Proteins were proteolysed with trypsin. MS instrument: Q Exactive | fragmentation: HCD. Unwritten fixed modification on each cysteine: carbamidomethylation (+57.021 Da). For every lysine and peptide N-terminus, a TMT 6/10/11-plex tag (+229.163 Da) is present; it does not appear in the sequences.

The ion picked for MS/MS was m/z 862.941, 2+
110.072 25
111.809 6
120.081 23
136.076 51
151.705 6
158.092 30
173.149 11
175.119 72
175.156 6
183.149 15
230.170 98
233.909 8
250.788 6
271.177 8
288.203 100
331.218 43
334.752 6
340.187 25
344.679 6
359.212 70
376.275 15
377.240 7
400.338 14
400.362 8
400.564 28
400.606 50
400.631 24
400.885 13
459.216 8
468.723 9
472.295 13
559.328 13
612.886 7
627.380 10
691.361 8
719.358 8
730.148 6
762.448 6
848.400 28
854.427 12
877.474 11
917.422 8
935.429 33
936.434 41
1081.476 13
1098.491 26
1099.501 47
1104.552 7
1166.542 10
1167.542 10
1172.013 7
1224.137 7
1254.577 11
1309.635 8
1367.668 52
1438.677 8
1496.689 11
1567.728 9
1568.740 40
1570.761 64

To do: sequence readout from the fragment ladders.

Precursor m/z = 862.941, charge = 2+, neutral mass = 1723.867 Da.

y series read C-terminus first; origin at water plus a proton (19.018):
y1 175.119: +156.101 = R
y2 288.203: +113.084 = L/I
y ion 627.380: +339.177 = a stretch that the mass alone does not identify
y ion 877.474: +250.094 = a gap consistent with S + Y
y ion 1166.542: +289.068 = a gap consistent with C(+57.02) + E
From the final y ion to the whole peptide (MH+): 558.33 = a stretch that the mass alone does not identify

b series from the N-terminal end, starting value H+ (1.007):
b1 359.212: +358.205 = E with the terminal +229.16
b2 472.295: +113.083 = L/I
b3 559.328: +87.033 = S
b4 719.358: +160.030 = C(+57.02)
b5 848.400: +129.042 = E
b6 935.429: +87.029 = S
b7 1098.491: +163.062 = Y

Together the steps give ELSCESY[gap 339.177]LR, with each open stretch written as its mass. L stands for leucine or isoleucine, which have the same mass.

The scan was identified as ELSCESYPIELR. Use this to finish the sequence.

339.177 = PIE (calculated 339.179)
The peptide's calculated mass is 1723.865 Da.

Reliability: 99%
Interpreted peaks: 175.12 [y1]; 288.20 [y2]; 627.38 [y5]; 877.47 [y7]; 1166.54 [y9]; 359.21 [b1]; 472.30 [b2]; 559.33 [b3]; 719.36 [b4]; 848.40 [b5]; 935.43 [b6]; 1098.49 [b7]; 158.09 [y1-NH3]; 271.18 [y2-NH3]; 917.42 [b6-H2O]; 331.22 [a1]; 691.36 [a4]; 854.43 [precursor-NH3++]; 340.19 [int(PIE)]; 136.08 [immonium Y]; 230.17 [tag ion]; 1167.54 [y9 M+1]